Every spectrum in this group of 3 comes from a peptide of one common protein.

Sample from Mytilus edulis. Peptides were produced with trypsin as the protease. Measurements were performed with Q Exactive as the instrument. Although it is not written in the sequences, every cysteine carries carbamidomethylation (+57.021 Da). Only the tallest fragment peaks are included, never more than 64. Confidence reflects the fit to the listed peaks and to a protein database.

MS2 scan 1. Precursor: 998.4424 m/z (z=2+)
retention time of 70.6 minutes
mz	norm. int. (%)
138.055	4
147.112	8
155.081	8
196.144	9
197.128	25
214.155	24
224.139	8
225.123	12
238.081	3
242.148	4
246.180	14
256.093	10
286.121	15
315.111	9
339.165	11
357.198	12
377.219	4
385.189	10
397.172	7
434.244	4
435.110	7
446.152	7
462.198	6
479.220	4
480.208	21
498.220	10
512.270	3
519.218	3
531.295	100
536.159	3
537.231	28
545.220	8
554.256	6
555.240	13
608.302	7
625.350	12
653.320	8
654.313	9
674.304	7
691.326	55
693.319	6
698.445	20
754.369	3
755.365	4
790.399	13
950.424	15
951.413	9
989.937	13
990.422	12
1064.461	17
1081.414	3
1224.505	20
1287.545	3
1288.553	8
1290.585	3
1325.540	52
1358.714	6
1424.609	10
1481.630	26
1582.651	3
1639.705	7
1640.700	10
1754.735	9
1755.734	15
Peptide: QLDGTGVTCNCVCPGMVK
Conf.: very high, 99%
Competing matches: n/a
Ion assignments:
- 531.30: y5
- 691.33: y6
- 1325.54: y11
- 1481.63: y13
- 214.16: a2
- 1224.51: y10
- 1064.46: y9
- 286.12: internal-PGM
- 1755.73: y16 iso1
- 950.42: y8
- 246.18: y2
- 790.40: y7
- 989.94: precursor-NH3(2+)
- 555.24: b6-NH3
- 225.12: b2-NH3
- 339.17: b3-H2O
- 1424.61: y12
- 385.19: internal-PGMV
- 498.22: b5-NH3
- 1640.70: y15 iso1
- 654.31: b7-NH3
- 315.11: internal-CPG
- 1754.74: y16
- 653.32: b7-H2O
- 224.14: b2-H2O
- 155.08: internal-PG
- 147.11: y1
- 1639.71: y15
- 674.30: y6-NH3
- 446.15: internal-CPGM
- 397.17: b4-NH3
- 435.11: internal-CNC
- 554.26: b6-H2O
- 755.37: b8-NH3
- 242.15: b2
- 377.22: y3
- 434.24: y4
- 754.37: b8-H2O
- 536.16: internal-TCNC
- 1287.55: b12-H2O

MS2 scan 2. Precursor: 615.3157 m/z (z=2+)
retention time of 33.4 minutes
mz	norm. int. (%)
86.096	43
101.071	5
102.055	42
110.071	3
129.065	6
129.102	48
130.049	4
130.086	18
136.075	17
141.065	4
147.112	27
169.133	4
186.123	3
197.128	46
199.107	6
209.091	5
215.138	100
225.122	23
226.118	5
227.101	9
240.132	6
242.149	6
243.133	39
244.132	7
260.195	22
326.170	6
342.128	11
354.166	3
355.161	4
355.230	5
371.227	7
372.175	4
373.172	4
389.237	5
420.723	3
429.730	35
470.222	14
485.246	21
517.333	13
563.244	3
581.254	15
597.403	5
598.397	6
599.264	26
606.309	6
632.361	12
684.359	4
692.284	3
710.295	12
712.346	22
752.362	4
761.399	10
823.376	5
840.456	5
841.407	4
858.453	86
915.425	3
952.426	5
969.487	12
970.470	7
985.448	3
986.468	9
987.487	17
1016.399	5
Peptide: ELEPEDKEIK
Conf.: very high, 99%
Competing matches: n/a
Ion assignments:
- 215.14: a2
- 858.45: y7
- 129.10: y1-H2O
- 86.10: Imm-L/I
- 102.06: a1
- 243.13: b2
- 429.73: y7(2+)
- 147.11: y1
- 599.26: internal-PEDKE
- 225.12: b2-H2O
- 260.20: y2
- 712.35: internal-PEDKEI
- 485.25: y8-H2O(2+)
- 130.09: y1-NH3
- 987.49: y8
- 470.22: internal-PEDK
- 517.33: y4
- 969.49: y8-H2O
- 632.36: y5
- 342.13: internal-PED
- 761.40: y6
- 227.10: internal-EP
- 970.47: y8-NH3
- 371.23: y3-H2O
- 606.31: precursor-H2O(2+)
- 199.11: internal-EP-CO
- 952.43: b8-H2O
- 209.09: internal-EP-H2O
- 823.38: b7-H2O
- 389.24: y3
- 372.18: b3
- 355.16: internal-EDK-H2O
- 373.17: internal-EDK
- 354.17: b3-H2O
- 420.72: y7-H2O(2+)

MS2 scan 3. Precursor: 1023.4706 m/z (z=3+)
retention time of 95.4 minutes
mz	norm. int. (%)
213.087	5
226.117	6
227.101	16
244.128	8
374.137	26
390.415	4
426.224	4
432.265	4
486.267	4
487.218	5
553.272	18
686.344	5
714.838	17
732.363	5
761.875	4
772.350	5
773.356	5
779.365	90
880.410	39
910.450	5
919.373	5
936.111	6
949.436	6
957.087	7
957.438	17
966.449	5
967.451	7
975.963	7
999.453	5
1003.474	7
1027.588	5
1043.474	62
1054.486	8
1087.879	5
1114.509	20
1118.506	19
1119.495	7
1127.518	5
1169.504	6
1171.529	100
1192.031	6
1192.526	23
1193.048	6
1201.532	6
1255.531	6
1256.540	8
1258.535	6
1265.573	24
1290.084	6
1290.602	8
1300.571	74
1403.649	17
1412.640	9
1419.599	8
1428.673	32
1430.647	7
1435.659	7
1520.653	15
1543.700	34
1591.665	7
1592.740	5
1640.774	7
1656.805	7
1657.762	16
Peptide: KAPEM(+15.99)LSTEDFFLDKEGAYTPEQSYR
Conf.: high, 90%
Competing matches: n/a
Ion assignments:
- 1171.53: y10
- 779.37: y6
- 1300.57: y11
- 1043.47: y8
- 880.41: y7
- 1543.70: y13
- 1428.67: y12
- 374.14: internal-PEM(+15.99)
- 1265.57: b11
- 1114.51: y9
- 1118.51: b10
- 553.27: y4
- 714.84: y12(2+)
- 227.10: internal-PE
- 1412.64: b12
- 244.13: internal-DK
- 975.96: y16(2+)
- 1656.81: y14
- 1640.77: b14
- 1003.47: b9
- 967.45: y16-NH3(2+)
- 1192.03: y20(2+)
- 949.44: b16(2+)
- 772.35: y13(2+)
- 686.34: b6
- 487.22: internal-PEM(+15.99)L

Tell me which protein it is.
Uncharacterized protein (MEDL_12583, A0A8S3QXK3).

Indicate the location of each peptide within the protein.
KAPEMLSTEDFFLDKEGAYTPEQSYR (168-193), QLDGTGVTCNCVCPGMVK (209-226), ELEPEDKEIK (420-429).

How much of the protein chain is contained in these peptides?
Of the 446 residues in the protein, the peptides cover 54, or 12%.